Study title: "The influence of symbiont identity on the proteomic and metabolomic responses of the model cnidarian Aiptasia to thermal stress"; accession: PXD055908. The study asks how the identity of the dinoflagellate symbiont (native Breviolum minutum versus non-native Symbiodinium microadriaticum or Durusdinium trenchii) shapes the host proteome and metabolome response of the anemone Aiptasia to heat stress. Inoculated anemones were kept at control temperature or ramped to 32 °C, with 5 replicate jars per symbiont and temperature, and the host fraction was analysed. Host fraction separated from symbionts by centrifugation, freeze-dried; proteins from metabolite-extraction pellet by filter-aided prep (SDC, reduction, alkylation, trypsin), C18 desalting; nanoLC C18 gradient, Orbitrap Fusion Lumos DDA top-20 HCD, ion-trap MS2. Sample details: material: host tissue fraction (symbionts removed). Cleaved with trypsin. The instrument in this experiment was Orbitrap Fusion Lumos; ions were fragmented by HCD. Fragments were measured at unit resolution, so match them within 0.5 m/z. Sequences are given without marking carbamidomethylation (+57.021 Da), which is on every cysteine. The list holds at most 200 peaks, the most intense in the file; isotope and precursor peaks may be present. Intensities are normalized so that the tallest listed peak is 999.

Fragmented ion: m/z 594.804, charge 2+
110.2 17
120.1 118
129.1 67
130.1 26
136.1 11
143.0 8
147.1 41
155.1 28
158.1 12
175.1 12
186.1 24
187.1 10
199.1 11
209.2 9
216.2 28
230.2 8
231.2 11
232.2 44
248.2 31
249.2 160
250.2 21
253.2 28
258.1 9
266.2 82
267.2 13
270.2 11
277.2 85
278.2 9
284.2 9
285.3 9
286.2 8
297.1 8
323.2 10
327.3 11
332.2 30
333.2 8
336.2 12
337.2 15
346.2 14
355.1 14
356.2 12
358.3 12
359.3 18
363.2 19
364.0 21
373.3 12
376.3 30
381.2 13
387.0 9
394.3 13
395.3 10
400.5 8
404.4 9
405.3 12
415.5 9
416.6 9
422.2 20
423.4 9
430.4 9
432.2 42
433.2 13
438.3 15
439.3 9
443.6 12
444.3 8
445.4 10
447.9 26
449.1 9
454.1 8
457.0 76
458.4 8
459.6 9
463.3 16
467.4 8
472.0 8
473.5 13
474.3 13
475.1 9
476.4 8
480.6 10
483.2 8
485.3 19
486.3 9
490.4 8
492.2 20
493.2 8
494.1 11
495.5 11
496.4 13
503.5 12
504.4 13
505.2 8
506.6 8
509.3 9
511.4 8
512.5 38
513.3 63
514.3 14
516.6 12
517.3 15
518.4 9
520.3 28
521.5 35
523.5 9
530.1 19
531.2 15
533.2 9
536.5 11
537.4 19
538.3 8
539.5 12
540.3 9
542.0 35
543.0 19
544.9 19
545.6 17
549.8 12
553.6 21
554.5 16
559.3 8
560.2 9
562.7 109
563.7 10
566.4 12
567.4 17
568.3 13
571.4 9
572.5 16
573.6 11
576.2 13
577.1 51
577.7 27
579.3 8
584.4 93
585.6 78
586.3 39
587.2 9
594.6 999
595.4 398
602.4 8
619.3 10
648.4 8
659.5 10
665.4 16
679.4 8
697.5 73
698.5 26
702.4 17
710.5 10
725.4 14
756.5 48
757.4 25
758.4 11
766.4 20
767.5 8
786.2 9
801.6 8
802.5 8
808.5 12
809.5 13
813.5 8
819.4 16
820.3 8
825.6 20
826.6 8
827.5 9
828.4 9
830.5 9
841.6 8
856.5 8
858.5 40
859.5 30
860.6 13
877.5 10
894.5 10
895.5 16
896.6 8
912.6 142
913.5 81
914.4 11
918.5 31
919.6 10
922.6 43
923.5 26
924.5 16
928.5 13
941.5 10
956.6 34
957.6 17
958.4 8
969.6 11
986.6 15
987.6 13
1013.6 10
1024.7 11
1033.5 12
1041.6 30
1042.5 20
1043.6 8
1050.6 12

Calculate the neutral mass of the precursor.
1187.593 Da, the result of (m/z minus 1.00728) times 2.

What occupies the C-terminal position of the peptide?
That is lysine (K).

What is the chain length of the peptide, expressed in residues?
Residue count: 10.

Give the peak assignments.
147.1: y1 +K | 248.2: y2 +T | 376.3: y3 +Q | 513.3: y4 +H | 584.4: y5 +A | 697.5: y6 +I | 825.6: y7 +Q | 912.6: y8 +S | 457.0: y8^2 | 1041.6: y9 +E | 277.2: b2 +FE | 492.2: b4 +SQ | 813.5: b7 +IAH | 941.5: b8 +Q | 129.1: y1-H2O | 230.2: y2-H2O | 231.2: y2-NH3 | 359.3: y3-NH3 | 566.4: y5-H2O | 567.4: y5-NH3 | 679.4: y6-H2O | 808.5: y7-NH3 | 894.5: y8-H2O | 346.2: b3-H2O | 249.2: a2 | 336.2: a3 | 110.2: immonium H | 493.2: b4+i | 514.3: y4+i | 698.5: y6+i | 826.6: y7+i | 913.5: y8+i

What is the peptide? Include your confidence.
FESQIAHQTK, very high

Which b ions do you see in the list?
b2, b4, b7 and b8.